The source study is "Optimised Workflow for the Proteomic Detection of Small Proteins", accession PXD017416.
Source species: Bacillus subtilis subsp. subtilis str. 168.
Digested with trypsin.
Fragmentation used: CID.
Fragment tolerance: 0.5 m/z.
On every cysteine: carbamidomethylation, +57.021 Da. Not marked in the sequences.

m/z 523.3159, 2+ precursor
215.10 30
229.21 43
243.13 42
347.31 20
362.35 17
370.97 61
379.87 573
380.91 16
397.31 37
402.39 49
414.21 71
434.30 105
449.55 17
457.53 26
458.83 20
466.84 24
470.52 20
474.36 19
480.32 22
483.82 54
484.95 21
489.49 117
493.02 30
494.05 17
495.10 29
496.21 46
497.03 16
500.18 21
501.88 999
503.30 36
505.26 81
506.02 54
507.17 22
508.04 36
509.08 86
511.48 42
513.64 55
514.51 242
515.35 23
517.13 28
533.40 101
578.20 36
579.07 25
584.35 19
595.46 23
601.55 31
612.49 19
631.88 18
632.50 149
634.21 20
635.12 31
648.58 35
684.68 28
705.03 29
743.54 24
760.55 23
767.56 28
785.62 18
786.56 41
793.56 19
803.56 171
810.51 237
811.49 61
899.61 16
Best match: LEK[Carbamyl]VVSSLK
How sure: fairly high
Other possibilities: nothing close
Molecular formula: C46H84N12O15
Calculated monoisotopic mass: 1044.6179 Da
Precursor mass error: -0.6 ppm
Share of listed intensity explained: 22%
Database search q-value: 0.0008
Observed mass: 1044.617 Da
Order taken from the database: L1-E2, S7-L8
Matched peaks: 215.10: a_2 | 347.31: y_3 | 397.31: b_3-NH3 | 414.21: b_3 | 434.30: y_4 | 514.51: precursor-H2O²⁺ | 533.40: y_5 | 595.46: b_5-NH3 | 632.50: y_6 | 803.56: y_7 | 899.61: b_8